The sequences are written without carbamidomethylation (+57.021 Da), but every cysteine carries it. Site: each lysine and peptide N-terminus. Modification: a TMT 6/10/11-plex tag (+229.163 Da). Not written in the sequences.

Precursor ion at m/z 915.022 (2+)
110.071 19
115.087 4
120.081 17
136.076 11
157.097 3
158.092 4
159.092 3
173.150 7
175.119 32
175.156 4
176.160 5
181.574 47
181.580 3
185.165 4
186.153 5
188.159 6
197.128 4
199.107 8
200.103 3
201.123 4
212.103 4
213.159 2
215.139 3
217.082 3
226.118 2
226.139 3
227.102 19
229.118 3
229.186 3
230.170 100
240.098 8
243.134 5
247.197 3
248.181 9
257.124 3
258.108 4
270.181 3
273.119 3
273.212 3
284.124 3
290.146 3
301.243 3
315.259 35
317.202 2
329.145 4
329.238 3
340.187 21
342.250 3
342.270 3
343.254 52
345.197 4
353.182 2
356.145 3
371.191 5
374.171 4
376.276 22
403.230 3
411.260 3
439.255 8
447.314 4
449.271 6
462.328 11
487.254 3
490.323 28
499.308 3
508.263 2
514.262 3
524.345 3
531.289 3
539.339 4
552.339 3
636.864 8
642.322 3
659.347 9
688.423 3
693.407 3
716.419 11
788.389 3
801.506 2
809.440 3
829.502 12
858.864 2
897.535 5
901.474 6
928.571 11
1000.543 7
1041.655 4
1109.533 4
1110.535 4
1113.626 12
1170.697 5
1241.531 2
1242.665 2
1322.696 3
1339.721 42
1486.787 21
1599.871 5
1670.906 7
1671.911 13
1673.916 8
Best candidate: LFPELVLEQQLDR
Match confidence: high
Formula: C81[13C]4H138N19[15N]O24; Theoretical neutral mass: 1828.0297 Da; Bonds covered: 12 of 12; Species: Mus musculus; Measured neutral mass: 1828.029 Da; Order not fixed by the main ion series: none
Peak identities:
  175.119 y1+
  290.146 y2+
  403.230 y3+
  531.289 y4+
  659.347 y5+
  788.389 y6+
  901.474 y7+
  1000.543 y8+
  1113.626 y9+
  1242.665 y10+
  1339.721 y11+
  1486.787 y12+
  343.254 b1+
  490.323 b2+
  716.419 b4+
  829.502 b5+
  928.571 b6+
  1041.655 b7+
  1170.697 b8+
  158.092 y1-NH3+
  273.119 y2-NH3+
  514.262 y4-NH3+
  642.322 y5-NH3+
  1322.696 y11-NH3+
  315.259 a1+
  462.328 a2+
  688.423 a4+
  801.506 a5+
  185.165 internal LV-CO
  199.107 internal PE-CO
  201.123 internal LD-CO
  213.159 internal LV
  215.139 internal EL-CO
  227.102 internal PE
  229.118 internal LD
  240.098 internal EQ-H2O
  243.134 internal EL
  257.124 internal QQ
  258.108 internal EQ
  340.187 internal PEL
  353.182 internal LEQ-H2O
  371.191 internal LEQ
  374.171 internal FPE
  439.255 internal PELV
  487.254 internal FPEL
  552.339 internal PELVL
  120.081 Imm-F
  230.170 cleaved tag

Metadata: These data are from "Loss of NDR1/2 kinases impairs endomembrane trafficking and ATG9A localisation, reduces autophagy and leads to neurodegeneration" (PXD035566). The origin of the sample is Mus musculus. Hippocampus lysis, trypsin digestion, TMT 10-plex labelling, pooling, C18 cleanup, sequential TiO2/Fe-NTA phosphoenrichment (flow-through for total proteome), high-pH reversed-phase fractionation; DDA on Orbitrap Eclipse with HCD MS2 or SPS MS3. Sample conditions: strain: C57BL/6J background; material: hippocampus; time: postnatal day 20; extract: total proteome (phospho-enrichment flow-through), high-pH reversed-phase fraction; tmt mix: 5 control and 5 Ndr1/2 double knockout hippocampi; fraction: high-pH fraction 4. The proteins underwent trypsin digestion. Instrument: Orbitrap Eclipse, HCD.